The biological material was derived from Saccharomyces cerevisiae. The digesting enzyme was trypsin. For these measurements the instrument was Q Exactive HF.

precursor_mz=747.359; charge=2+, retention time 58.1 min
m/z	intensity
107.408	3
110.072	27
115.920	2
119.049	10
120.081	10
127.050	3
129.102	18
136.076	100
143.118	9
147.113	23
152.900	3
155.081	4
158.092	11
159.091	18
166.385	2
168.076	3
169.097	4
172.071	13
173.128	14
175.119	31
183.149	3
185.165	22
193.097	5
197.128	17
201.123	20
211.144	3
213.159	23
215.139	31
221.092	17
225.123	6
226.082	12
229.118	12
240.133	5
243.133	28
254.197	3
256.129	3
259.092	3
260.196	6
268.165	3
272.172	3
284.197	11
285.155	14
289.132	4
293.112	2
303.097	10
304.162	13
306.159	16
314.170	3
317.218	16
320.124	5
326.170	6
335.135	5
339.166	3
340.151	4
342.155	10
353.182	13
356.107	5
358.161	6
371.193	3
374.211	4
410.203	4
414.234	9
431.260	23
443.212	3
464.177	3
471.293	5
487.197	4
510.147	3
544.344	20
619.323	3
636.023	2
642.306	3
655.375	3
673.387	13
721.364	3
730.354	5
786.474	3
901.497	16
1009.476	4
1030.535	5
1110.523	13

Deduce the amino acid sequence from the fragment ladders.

Neutral mass 1492.703 Da (precursor m/z 747.359, 2+).

y-ion ladder, read starting at the C-terminus, from H2O plus a proton (19.018):
y1 147.113: +128.095 = K
y2 260.196: +113.083 = L/I
y3 317.218: +57.022 = G
y4 431.260: +114.042 = N
y5 544.344: +113.084 = L/I
y6 673.387: +129.043 = E
y7 786.474: +113.087 = L/I
y8 901.497: +115.023 = D
y9 1030.535: +129.038 = E
Mass difference, last y ion to MH+: 463.18 = a gap of unknown composition

Start at 1.007 (a proton) and follow the b series from the N-terminus:
b2 221.092: +220.085 = possibly G + Y (order not shown)
b3 335.135: +114.043 = N
b4 464.177: +129.042 = E

These singly charged ions give only part of the sequence: (220.085 Da)NEEDLELNGLK. Leu and Ile weigh the same, so both are written L.

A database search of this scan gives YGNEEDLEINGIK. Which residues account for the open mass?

YG accounts for the 220.085 gap (calc. 220.085).
Peptide mass: 1492.705 Da (calculated).

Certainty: confident, 99%
Explained peaks: 136.08 immonium Y, 147.11 y1, 431.26 y4, 544.34 y5, 129.10 y1-H2O, 221.09 b2, 317.22 y3, 901.50 y8, 285.16 int(ING), 673.39 y6, 414.23 y4-NH3, 358.16 int(EDL), 260.20 y2, 335.14 b3, 193.10 a2, 1030.54 y9, 340.15 int(EDL-H2O), 655.38 y6-H2O, 786.47 y7, 464.18 b4